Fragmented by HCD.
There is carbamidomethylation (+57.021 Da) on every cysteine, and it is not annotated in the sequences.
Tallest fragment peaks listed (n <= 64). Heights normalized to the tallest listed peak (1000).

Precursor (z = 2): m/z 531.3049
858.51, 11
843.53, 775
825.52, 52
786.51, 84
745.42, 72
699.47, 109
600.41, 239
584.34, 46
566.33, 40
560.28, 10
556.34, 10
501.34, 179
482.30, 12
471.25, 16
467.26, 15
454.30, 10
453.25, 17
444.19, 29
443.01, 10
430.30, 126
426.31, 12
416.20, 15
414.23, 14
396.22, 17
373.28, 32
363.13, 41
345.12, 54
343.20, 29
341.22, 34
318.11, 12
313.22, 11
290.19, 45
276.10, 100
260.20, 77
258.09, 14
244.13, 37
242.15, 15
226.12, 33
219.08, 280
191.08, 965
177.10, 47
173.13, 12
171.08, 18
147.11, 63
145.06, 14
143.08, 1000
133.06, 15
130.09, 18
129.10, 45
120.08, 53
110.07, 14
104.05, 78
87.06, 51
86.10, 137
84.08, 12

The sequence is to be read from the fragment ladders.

The 2+ precursor ion, m/z 531.3049, has neutral mass 1060.595 Da.

Start at 19.018 (water plus a proton) and follow the y series from the C-terminus:
y1 147.11: +128.09 = K
y2 260.20: +113.09 = L/I
y3 373.28: +113.08 = L/I
y4 430.30: +57.02 = G
y5 501.34: +71.04 = A
y6 600.41: +99.07 = V
y7 699.47: +99.06 = V
y8 786.51: +87.04 = S
y9 843.53: +57.02 = G
Delta (MH+ - last y): 218.07 = a gap that could be A + M(+15.99), or M + S

Reading the b ions from the N-terminus, with a proton (1.007) as the start:
b2 219.08: +218.07 = a gap that could be A + M(+15.99), or M + S
b3 276.10: +57.02 = G
b4 363.13: +87.03 = S

Putting the steps together: <gap 218.07>GSVVAGLLK. This is not a full sequence. L is written for L/I.

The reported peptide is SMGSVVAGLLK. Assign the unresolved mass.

218.07: SM, 218.073 by calculation
The peptide's calculated mass is 1060.595 Da.

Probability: 0.99
Annotated peaks: Imm-K-NH3 84.08 | Imm-L/I 86.10 | Imm-M 104.05 | y1-H2O 129.10 | y1-NH3 130.09 | internal GS 145.06 | y1 147.11 | a2 191.08 | b2 219.08 | internal GSV-H2O 226.12 | internal AGL 242.15 | internal GSV 244.13 | b3-H2O 258.09 | y2 260.20 | b3 276.10 | internal VAGL 341.22 | internal GSVV 343.20 | b4-H2O 345.12 | b4 363.13 | y3 373.28 | y4 430.30 | b5-H2O 444.19 | y5 501.34 | y6 600.41 | y7 699.47 | y8 786.51 | y9-H2O 825.52 | y9 843.53